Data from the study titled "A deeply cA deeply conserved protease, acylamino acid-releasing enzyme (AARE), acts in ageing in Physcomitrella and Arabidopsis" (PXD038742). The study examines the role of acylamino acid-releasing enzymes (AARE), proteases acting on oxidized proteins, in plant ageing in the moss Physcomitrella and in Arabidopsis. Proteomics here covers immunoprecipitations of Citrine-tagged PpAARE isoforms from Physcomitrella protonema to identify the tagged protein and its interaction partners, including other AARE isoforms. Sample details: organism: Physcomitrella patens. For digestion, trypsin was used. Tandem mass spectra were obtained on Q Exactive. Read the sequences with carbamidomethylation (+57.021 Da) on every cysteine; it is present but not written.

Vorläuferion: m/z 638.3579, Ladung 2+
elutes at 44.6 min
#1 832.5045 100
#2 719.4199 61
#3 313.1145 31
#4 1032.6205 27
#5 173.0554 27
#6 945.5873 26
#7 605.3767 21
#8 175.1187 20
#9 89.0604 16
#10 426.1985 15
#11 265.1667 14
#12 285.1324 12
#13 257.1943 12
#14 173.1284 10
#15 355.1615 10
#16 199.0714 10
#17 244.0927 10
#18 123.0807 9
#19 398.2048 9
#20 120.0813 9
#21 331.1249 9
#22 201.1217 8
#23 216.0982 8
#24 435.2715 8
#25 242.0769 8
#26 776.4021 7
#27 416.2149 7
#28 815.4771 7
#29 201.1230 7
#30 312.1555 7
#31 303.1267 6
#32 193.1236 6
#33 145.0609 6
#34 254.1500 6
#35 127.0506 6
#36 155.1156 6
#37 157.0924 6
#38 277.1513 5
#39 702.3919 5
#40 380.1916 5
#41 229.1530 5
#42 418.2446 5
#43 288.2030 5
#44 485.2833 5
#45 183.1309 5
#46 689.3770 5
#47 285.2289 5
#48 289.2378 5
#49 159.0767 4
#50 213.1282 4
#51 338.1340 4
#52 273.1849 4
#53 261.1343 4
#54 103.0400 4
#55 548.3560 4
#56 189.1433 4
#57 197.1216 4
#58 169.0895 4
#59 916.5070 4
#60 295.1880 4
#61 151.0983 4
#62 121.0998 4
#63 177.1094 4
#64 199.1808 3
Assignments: y7 = 832.5045, y6 = 719.4199, b4-H2O = 313.1145, y9 = 1032.6205, b2 = 173.0554, y8 = 945.5873, y5 = 605.3767, y1 = 175.1187, b5-H2O = 426.1985, SI-CO internal = 173.1284, b3 = 244.0927, imm. F = 120.0813, b4 = 331.1249, a3 = 216.0982, y3 = 435.2715, y7-NH3 = 815.4771, SI internal = 201.1230, a2 = 145.0609, y6-NH3 = 702.3919, y3-NH3 = 418.2446, y2 = 288.2030, AS internal = 159.0767, y4 = 548.3560
Hits: {"N(+0.98)GASIINGLFLR": "confident"}
Modifications: deamidation on N1
Formula: C57H94N16O17
Calculated monoisotopic mass: 1274.6983 Da
Intensity explained: 62%
Bond coverage: 10 of 11
Protein match: Geranylgeranyl diphosphate reductase, chloroplastic (LOC112295439, A9U1T8)
Residues: 219-230
Neutral mass: 1274.701 Da
Stretches of unproven order: N1-G2